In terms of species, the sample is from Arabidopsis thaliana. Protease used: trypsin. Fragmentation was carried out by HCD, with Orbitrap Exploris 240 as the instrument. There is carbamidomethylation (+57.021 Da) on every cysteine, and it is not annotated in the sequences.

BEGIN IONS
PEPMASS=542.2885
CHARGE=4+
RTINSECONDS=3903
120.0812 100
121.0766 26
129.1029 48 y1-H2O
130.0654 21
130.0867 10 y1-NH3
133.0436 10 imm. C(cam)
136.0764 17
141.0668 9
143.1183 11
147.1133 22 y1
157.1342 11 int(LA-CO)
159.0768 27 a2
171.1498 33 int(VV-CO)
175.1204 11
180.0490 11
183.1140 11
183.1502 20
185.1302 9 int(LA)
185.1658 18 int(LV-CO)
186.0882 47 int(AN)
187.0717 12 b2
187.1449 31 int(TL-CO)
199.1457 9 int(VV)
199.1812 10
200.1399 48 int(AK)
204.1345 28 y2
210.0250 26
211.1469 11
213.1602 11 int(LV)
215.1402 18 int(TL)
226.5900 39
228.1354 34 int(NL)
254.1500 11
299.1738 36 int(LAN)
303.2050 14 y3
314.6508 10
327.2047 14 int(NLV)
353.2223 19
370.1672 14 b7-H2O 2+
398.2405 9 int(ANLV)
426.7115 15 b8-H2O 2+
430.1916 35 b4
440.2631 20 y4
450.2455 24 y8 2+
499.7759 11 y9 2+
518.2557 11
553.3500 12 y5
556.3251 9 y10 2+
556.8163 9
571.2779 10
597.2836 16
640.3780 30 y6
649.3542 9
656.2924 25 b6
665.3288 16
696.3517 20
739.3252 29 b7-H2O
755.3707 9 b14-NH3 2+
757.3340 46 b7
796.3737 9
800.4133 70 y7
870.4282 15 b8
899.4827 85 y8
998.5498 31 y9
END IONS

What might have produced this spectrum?
DAKDPETLANLVVCSLHVGK 99%

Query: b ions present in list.
b2, b4, b6, b7 and b8.

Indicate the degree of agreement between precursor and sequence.
Error +4.5 ppm vs. calculated m/z 542.2860.

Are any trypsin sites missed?
No cut occurred after K3, so the count is 1.